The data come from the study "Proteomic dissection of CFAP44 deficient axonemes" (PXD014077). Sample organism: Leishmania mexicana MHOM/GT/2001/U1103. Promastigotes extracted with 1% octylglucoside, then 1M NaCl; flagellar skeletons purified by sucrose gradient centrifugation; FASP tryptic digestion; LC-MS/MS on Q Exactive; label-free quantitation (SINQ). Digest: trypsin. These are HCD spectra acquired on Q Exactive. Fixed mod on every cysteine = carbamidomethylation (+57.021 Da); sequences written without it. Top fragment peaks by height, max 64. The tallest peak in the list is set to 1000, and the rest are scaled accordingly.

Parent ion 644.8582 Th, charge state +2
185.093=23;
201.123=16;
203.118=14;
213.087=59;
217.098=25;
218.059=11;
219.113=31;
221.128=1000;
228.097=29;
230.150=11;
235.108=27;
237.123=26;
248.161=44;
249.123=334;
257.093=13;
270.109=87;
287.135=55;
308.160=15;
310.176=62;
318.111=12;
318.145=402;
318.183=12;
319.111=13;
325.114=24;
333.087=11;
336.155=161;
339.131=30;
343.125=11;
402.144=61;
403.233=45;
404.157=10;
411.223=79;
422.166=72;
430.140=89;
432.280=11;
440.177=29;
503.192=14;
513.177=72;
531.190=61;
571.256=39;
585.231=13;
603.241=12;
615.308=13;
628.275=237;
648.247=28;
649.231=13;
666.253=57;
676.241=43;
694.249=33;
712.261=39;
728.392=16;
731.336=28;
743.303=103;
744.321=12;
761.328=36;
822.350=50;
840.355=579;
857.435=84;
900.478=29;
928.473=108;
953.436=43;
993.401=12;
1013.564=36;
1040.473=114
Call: TRDELLEAITK
Probability: 0.90
Modifications: none
Elemental formula: C55H97N15O20
Matched intensity: 7%
Cleavages seen: 5 of 10
From protein: Uncharacterized protein (LMXM_36_5100, E9ATU4)
Protein positions: 394-404
Taxon: Leishmania mexicana
Observed mass: 1287.702 Da
Residues whose order the peaks leave open: T1-L5, T10-K11
Marked peaks: y2-H2O at 230.150, y2 at 248.161, b5++ at 308.160, y4 at 432.280, b5 at 615.308, b6 at 728.392, b7 at 857.435, a8 at 900.478, b8 at 928.473
Another precursor seems to contribute: TFSLPDGCTYK [z=2] - b2 at 249.123, y2 at 310.176, b3 at 336.155, y3 at 411.223, y4 at 571.256, y5 at 628.275, y6 at 743.303, y7 at 840.355, y8 at 953.436, y9 at 1040.473